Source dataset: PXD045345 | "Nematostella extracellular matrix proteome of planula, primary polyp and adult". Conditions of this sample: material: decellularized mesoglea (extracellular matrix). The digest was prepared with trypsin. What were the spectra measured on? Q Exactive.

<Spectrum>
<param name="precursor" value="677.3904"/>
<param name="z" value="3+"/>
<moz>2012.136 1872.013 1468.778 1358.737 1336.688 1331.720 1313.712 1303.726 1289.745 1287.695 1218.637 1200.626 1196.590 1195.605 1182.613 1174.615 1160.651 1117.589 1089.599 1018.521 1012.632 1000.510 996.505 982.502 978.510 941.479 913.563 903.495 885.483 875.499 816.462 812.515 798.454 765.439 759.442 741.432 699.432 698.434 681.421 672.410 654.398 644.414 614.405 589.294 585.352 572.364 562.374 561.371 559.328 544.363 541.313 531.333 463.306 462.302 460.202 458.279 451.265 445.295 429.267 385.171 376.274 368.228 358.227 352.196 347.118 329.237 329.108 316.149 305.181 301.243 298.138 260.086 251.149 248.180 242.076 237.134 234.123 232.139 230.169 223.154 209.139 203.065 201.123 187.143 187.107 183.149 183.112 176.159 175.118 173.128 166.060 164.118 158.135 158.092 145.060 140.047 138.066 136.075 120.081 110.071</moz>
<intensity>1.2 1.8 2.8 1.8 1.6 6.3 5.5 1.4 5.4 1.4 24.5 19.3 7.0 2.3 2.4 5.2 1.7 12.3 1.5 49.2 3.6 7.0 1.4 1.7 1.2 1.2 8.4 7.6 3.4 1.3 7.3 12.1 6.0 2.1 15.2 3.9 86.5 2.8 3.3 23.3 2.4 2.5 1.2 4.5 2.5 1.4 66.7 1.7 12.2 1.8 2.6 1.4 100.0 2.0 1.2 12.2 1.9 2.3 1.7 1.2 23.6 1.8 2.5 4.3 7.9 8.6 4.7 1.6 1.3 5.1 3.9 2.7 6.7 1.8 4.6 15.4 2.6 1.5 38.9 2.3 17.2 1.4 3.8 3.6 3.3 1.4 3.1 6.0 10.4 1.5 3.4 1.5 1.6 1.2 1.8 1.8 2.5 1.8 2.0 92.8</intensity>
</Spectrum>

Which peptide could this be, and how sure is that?
[+229.1629]-VETLSGSDVTIHVSK[+229.1629]
Chance of being right: 99%

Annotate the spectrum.
463.31,y2
110.07,Imm-H
699.43,y4
562.37,y3
1018.52,b8
230.17,tag ion
1218.64,b10
376.27,y1
672.41,b4
1200.63,b10-H2O
209.14,int HV-CO
237.13,int HV
759.44,b5
1117.59,b9
559.33,b3
458.28,b2
812.52,y5
329.24,b1
913.56,y6
347.12,int SGSD
903.50,b7
816.46,b6
1000.51,b8-H2O
251.15,int IH
1331.72,b11
798.45,b6-H2O
1313.71,b11-H2O
301.24,a1
242.08,int GSD-H2O
352.20,int TIH
298.14,int DVT-H2O
741.43,b5-H2O
201.12,int LS
1012.63,y7
885.48,b7-H2O
187.11,int VS
681.42,y4-H2O
183.11,int LS-H2O
1468.78,b12
260.09,int GSD
541.31,b3-H2O
644.41,a4
654.40,b4-H2O
223.15,y2-H2O²⁺
445.30,y2-H2O
451.27,int VTIH
145.06,int SG
544.36,y3-H2O
1358.74,y11
316.15,int DVT
1089.60,a9
173.13,int LS-CO
1303.73,a11
203.07,int SD
531.33,a3
875.50,a7

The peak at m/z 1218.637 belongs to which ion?
Ion b10 is the peak at m/z 1218.637: the first 10 residues (VETLSGSDVT), charge 1+.

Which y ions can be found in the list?
y1, y2, y3, y4, y5, y6, y7 and y11.